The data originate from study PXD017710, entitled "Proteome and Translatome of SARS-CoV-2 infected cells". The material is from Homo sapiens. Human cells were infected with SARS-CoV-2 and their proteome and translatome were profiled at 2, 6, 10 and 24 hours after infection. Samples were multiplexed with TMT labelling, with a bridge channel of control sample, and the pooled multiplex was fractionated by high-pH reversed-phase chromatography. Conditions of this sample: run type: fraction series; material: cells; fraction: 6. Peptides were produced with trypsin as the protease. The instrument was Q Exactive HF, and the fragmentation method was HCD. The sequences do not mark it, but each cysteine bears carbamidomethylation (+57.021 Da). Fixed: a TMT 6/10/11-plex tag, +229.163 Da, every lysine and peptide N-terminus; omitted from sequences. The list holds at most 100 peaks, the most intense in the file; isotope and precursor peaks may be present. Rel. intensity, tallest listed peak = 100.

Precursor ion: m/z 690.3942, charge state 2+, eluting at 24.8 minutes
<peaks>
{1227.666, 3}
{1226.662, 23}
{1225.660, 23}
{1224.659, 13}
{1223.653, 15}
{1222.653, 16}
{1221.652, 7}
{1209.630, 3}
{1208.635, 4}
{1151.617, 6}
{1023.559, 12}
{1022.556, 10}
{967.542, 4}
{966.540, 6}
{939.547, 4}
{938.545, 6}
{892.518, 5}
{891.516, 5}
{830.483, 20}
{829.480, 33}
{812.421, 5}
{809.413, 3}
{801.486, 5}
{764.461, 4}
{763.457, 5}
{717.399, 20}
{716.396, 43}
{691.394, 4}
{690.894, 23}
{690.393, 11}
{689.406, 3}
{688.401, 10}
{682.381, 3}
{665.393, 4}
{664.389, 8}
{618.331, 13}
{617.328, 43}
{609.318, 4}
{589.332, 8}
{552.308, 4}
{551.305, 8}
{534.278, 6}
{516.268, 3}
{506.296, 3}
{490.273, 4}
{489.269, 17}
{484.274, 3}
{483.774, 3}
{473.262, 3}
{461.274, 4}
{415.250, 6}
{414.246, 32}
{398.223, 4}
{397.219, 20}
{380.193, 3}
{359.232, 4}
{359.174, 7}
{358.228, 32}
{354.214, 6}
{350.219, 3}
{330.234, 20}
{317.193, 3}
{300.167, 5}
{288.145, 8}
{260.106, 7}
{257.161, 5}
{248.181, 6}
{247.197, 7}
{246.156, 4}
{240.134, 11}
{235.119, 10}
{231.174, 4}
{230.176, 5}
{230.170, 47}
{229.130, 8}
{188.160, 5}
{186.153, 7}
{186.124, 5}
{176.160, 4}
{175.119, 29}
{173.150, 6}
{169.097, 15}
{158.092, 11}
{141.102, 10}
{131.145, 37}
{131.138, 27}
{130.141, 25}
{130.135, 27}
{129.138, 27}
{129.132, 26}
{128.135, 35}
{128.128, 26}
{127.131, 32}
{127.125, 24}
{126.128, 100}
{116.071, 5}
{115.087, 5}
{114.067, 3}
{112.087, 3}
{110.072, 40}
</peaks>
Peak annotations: 175.12 y1, 246.16 y2, 317.19 y3, 414.25 y4, 551.31 y5, 664.39 y6, 763.46 y7, 891.52 y8, 1022.56 y9, 358.23 b1, 489.27 b2, 617.33 b3, 716.40 b4, 829.48 b5, 966.54 b6, 483.77 b6^2, 158.09 y1-NH3, 229.13 y2-NH3, 300.17 y3-NH3, 397.22 y4-NH3, 534.28 y5-NH3, 330.23 a1, 461.27 a2, 589.33 a3, 688.40 a4, 801.49 a5, 938.55 a6, 690.39 precursor^2, 141.10 PA-CO internal, 169.10 PA internal, 235.12 HP internal, 240.13 PAA internal, 260.11 MQ internal, 350.22 VLH internal, 359.17 MQV internal, 110.07 imm(H), 112.09 imm(R-NH3), 230.17 whole tag, 126.13 reporter ion, 127.13 reporter ion, 127.13 reporter ion, 128.13 reporter ion, 128.14 reporter ion, 129.13 reporter ion, 129.14 reporter ion, 130.14 reporter ion, 130.14 reporter ion, 131.14 reporter ion, 131.15 reporter ion, 231.17 whole tag+i, 359.23 b1+i, 398.22 y4-NH3+i, 415.25 y4+i, 484.27 b6^2+i, 490.27 b2+i, 552.31 y5+i, 618.33 b3+i, 665.39 y6+i, 689.41 a4+i, 717.40 b4+i, 764.46 y7+i, 830.48 b5+i, 892.52 y8+i, 939.55 a6+i, 967.54 b6+i, 1023.56 y9+i
ID: QMQVLHPAAR [high]
PTMs: only the fixed ones
Elemental formula: C57[13C]4H103N18[15N]O15S
Backbone bonds with an ion: 9 of 9
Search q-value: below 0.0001
Protein's organism: Homo sapiens
Measured neutral mass: 1378.774 Da
Residues whose order the peaks leave open: none